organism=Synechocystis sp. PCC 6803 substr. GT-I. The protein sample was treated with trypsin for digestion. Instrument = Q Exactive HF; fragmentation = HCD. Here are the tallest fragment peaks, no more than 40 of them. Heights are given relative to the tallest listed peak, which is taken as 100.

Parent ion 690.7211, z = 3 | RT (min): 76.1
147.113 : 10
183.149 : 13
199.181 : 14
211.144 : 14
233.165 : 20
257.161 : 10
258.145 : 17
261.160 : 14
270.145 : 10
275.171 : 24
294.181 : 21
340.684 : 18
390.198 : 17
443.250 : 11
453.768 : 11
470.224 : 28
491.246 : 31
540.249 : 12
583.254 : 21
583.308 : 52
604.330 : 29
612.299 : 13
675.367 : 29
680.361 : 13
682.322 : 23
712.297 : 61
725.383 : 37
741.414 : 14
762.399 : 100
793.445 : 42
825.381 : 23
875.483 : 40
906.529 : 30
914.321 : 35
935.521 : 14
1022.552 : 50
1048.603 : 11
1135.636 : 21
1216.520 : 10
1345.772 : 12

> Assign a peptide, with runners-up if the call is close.
1) AAPATAEIPIIFLSALTDQK: 0.99

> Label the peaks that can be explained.
147.113  y1
275.171  y2
390.198  y3
491.246  y4
604.330  y5
675.367  y6
762.399  y7
875.483  y8
1022.552  y9
1135.636  y10
1345.772  y12
612.299  b7
725.383  b8
935.521  b10
1048.603  b11
257.161  y2-H2O
258.145  y2-NH3
183.149  internal IP-CO
211.144  internal IP
233.165  internal IF-CO
261.160  internal IF
270.145  internal PAT
470.224  internal PATAE
583.308  internal PATAEI
Likely co-fragmented peptide: ILTDIQGIEDFLGDMDFK [z=3] - y2 294.181, b4 443.250, y4 540.249, y6 712.297, b7 741.414, y7 825.381, y10 1216.520